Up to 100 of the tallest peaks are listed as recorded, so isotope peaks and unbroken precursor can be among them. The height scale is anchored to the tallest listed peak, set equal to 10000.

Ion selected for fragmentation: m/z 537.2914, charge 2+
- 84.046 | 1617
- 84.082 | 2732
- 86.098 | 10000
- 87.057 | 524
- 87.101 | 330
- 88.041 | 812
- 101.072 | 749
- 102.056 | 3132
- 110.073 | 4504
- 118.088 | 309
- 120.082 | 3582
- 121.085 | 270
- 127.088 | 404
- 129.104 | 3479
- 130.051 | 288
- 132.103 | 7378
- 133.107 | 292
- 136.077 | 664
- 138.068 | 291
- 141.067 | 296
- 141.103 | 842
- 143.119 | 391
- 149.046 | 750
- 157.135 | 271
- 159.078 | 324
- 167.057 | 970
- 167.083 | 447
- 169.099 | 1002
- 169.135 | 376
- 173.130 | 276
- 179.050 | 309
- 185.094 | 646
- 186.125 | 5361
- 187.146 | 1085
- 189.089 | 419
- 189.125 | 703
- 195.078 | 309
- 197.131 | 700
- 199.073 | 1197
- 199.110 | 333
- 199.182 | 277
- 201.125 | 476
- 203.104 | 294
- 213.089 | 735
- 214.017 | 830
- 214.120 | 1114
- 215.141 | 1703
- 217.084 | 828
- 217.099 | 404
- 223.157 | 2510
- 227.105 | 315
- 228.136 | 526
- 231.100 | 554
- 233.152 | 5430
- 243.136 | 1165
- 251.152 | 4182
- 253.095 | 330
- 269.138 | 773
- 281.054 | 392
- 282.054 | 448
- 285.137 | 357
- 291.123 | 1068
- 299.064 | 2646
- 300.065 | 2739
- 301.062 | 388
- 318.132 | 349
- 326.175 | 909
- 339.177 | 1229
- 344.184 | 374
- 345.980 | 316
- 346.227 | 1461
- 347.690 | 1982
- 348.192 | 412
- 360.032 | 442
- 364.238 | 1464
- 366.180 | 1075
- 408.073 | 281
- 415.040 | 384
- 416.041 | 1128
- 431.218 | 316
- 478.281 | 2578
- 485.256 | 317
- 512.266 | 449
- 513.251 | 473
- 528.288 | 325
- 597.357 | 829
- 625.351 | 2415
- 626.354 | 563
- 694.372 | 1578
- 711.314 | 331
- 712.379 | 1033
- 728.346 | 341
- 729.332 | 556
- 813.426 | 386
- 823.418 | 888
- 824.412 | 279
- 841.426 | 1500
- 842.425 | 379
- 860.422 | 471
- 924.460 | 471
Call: HLINFSETL
Chance of being right: 99%
Runners-up: nothing close
PTMs: none; Formula: C49H76N12O15; Mass error: +12.0 ppm; Matched intensity: 58%; Bonds covered: 7 of 8; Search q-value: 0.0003; Protein's organism: Homo sapiens; Measured neutral mass: 1072.568 Da; Order taken from the database: H1-L2
Peak labels: 132.103 -> y1, 233.152 -> y2, 251.152 -> b2, 364.238 -> b3, 478.281 -> b4, 625.351 -> b5, 712.379 -> b6, 841.426 -> b7, 215.141 -> y2-H2O, 344.184 -> y3-H2O, 431.218 -> y4-H2O, 346.227 -> b3-H2O, 694.372 -> b6-H2O, 347.690 -> b6-H2O++, 924.460 -> b8-H2O, 223.157 -> a2, 597.357 -> a5, 813.426 -> a7, 528.288 -> parent-H2O++, 189.089 -> SE-CO internal, 199.073 -> SE-H2O internal, 203.104 -> ET-CO internal, 213.089 -> ET-H2O internal, 217.084 -> SE internal, 228.136 -> IN internal, 231.100 -> ET internal, 318.132 -> SET internal, 84.046 -> imm(E-H2O), 86.098 -> imm(L/I), 87.057 -> imm(N), 102.056 -> imm(E), 110.073 -> imm(H), 120.082 -> imm(F), 87.101 -> imm(L/I) M+1, 121.085 -> imm(F) M+1, 133.107 -> y1 M+1, 348.192 -> b6-H2O++ M+1, 626.354 -> b5 M+1, 842.425 -> b7 M+1

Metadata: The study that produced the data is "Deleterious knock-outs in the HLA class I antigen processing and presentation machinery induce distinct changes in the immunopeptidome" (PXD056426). Sample: Homo sapiens. Sample conditions: strain: HAP1; material: cultured cells; extract: HLA class I immunopeptides (W6/32 immunoprecipitation). Sample preparation did not include digestion with a protease. Acquired on Q Exactive HF with HCD.